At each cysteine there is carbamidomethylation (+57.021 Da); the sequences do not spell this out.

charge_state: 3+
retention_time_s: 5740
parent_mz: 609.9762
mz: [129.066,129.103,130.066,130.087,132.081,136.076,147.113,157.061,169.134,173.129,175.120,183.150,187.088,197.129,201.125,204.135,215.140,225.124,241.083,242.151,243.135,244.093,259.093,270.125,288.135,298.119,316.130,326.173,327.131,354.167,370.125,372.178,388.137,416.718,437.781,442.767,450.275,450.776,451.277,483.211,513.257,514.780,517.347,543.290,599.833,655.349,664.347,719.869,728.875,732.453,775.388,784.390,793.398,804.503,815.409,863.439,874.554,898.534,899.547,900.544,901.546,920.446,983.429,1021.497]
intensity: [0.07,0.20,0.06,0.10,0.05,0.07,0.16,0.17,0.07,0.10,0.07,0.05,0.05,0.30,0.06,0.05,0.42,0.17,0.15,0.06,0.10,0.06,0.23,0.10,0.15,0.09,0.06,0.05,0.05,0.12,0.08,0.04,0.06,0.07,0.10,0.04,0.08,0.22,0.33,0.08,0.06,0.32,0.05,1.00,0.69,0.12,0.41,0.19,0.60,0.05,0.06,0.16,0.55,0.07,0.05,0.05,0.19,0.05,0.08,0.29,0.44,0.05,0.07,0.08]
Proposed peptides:
- ELEEQ(deam)LGPVAEETRAR (high)
Formula: C76H126N22O30 | Precursor mass error: +3.1 ppm | Explained intensity: 55% | Protein match: Apolipoprotein E (Apoe, P08226) | Protein positions: 87-102 | Observed mass: 1826.907 Da | Stretches of unproven order: E1-L2, E4-Q5, P8-V9, A10-A15
Fragment matches:
int. PV-CO	169.13
y1	175.12
int. PV	197.13
a2	215.14
b2-H2O	225.12
int. EE-H2O	241.08
b2	243.14
int. EE	259.09
b3-H2O	354.17
int. EEQ(deam)-H2O	370.13
b3	372.18
int. EEQ(deam)	388.14
y7(2+)	416.72
b4-H2O	483.21
y9(2+)	514.78
y10(2+)	543.29
y11(2+)	599.83
y12-H2O(2+)	655.35
y13-H2O(2+)	719.87
y13(2+)	728.88
y14-H2O(2+)	784.39
y14(2+)	793.40
y7-NH3	815.41

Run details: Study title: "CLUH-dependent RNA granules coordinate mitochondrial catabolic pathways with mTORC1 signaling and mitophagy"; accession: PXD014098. Derived from Mus musculus. Experimental condition: material: primary hepatocytes; genotype: liver-specific Cluh knockout. Cleavage enzyme: trypsin. These are HCD spectra acquired on Q Exactive.